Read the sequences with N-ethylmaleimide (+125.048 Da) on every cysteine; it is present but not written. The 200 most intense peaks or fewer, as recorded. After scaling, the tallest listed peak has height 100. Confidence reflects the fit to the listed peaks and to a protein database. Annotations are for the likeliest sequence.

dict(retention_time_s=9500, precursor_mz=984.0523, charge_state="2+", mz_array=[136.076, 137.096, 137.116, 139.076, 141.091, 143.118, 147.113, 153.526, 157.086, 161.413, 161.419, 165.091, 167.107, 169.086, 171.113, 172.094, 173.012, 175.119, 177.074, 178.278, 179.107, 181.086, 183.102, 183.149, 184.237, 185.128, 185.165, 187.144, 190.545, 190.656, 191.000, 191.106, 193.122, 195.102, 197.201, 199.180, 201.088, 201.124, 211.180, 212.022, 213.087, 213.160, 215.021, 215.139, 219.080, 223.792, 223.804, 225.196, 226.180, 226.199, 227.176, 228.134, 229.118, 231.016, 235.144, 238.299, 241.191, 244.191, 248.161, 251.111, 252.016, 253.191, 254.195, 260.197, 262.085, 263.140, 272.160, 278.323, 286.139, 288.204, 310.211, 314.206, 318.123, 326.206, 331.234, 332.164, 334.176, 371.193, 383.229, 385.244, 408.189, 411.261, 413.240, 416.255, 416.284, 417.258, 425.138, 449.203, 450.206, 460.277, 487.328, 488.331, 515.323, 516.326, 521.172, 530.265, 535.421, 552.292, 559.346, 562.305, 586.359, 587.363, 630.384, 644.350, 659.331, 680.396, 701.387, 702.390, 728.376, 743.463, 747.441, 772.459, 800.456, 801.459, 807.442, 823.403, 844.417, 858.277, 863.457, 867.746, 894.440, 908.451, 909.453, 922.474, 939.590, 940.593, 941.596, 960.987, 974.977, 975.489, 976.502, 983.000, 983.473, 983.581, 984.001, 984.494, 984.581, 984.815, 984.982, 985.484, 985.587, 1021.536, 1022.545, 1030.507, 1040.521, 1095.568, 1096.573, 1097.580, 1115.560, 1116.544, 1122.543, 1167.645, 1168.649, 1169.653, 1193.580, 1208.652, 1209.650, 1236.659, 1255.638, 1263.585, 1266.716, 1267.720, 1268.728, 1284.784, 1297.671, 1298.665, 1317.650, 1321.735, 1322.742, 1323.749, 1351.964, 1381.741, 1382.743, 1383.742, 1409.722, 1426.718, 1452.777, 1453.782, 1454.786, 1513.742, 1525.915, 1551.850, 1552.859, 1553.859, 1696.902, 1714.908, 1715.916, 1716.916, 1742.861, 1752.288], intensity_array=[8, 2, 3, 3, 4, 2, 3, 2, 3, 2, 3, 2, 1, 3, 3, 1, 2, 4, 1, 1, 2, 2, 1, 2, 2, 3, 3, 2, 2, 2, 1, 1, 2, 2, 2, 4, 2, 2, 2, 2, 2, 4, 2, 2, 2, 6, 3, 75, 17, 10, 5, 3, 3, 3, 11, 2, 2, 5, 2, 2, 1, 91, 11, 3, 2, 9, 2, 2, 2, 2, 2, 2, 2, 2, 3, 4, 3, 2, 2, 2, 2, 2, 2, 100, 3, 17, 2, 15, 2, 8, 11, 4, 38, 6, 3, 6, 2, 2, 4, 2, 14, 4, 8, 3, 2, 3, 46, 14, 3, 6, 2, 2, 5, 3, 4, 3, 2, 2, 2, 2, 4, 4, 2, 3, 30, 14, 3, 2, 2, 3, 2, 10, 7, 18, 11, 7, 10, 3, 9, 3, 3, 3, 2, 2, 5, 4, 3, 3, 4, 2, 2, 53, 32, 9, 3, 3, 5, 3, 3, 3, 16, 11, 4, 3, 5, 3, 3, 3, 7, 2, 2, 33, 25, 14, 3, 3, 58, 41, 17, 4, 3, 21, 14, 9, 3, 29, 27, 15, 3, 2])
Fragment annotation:
| m/z | ion |
|---|---|
| 147.113 | y1 |
| 260.197 | y2 |
| 331.234 | y3 |
| 460.277 | y4 |
| 559.346 | y5 |
| 630.384 | y6 |
| 743.463 | y7 |
| 939.590 | y9 |
| 1167.645 | y10 |
| 1266.716 | y11 |
| 1381.741 | y12 |
| 1452.777 | y13 |
| 1551.850 | y14 |
| 1714.908 | y15 |
| 253.191 | b2 |
| 416.255 | b3 |
| 515.323 | b4 |
| 586.359 | b5 |
| 701.387 | b6 |
| 800.456 | b7 |
| 314.206 | y3-17 |
| 1696.902 | y15-18 |
| 225.196 | a2 |
| 487.328 | a4 |
| 772.459 | a7 |
| 143.118 | VA-28 internal |
| 171.113 | VA internal |
| 185.128 | LA internal |
| 185.165 | VL-28 internal |
| 201.088 | EA internal |
| 201.124 | VE-28 internal |
| 213.160 | VL internal |
| 229.118 | VE internal |
| 235.144 | YV-28 internal |
| 263.140 | YV internal |
| 286.139 | VAD internal |
| 310.211 | PVL internal |
| 334.176 | YVA internal |
| 371.193 | AVEA internal |
| 413.240 | LAVE internal |
| 449.203 | YVAD internal |
| 136.076 | imm(Y) |
| 226.199 | a2 isotope |
| 254.195 | b2 isotope |
| 417.258 | b3 isotope |
| 450.206 | YVAD internal isotope |
| 488.331 | a4 isotope |
| 516.326 | b4 isotope |
| 587.363 | b5 isotope |
| 702.390 | b6 isotope |
| 801.459 | b7 isotope |
| 940.593 | y9 isotope |
| 941.596 | y9 2nd isotope |
| 1168.649 | y10 isotope |
| 1169.653 | y10 2nd isotope |
| 1267.720 | y11 isotope |
| 1268.728 | y11 2nd isotope |
| 1382.743 | y12 isotope |
| 1383.742 | y12 2nd isotope |
| 1453.782 | y13 isotope |
| 1454.786 | y13 2nd isotope |
| 1552.859 | y14 isotope |
| 1553.859 | y14 2nd isotope |
| 1715.916 | y15 isotope |
| 1716.916 | y15 2nd isotope |
ID: [+26.0157]-LIYVADVCPVLAVEALK
Estimated confidence: probable, 90%
Alternative assignments: none found
Bonds covered: 14 of 16
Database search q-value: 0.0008
Species: Drosophila melanogaster

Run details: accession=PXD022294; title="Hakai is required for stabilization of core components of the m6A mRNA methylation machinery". Taxon: Drosophila melanogaster. For digestion, trypsin was used. Instrument: Q Exactive Plus; fragmentation: HCD.